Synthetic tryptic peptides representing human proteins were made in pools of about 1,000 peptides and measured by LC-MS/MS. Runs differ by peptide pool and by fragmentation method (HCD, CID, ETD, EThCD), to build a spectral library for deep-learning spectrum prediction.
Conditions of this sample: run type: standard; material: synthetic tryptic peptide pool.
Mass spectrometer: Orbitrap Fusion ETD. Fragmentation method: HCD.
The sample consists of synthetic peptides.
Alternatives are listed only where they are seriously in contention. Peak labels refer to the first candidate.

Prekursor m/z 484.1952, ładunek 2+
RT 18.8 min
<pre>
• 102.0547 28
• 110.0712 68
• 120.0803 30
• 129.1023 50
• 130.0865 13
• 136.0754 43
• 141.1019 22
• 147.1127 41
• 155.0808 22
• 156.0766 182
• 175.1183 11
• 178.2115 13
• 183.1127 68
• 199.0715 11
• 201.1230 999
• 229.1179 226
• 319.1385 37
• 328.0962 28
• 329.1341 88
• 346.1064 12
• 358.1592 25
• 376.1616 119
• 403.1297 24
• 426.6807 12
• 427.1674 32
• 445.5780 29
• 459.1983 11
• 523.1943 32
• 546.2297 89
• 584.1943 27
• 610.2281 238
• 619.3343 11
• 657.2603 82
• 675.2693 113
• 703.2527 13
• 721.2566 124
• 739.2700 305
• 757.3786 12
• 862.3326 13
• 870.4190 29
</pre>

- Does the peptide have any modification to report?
  The answer is yes: oxidation on M5.

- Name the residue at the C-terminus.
  H, that is, histidine.

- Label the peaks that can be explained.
  156.08 is y1 +H | 319.14 is y2 +Y | 376.16 is y3 +G | 523.19 is y4 +M(+15.99) | 610.23 is y5 +S | 739.27 is y6 +E | 426.68 is y7 2+ +L | 229.12 is b2 +DL | 358.16 is b3 +E | 459.20 is y4-CH4SO | 546.23 is y5-CH4SO | 675.27 is y6-CH4SO | 721.26 is y6-H2O | 201.12 is a2 | 102.05 is imm(E) | 110.07 is imm(H) | 136.08 is imm(Y)

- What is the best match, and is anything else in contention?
  DLESM(+15.99)GYH (near certain)

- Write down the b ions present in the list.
  b2 and b3.

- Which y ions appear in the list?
  y1, y2, y3, y4, y5, y6 and y7.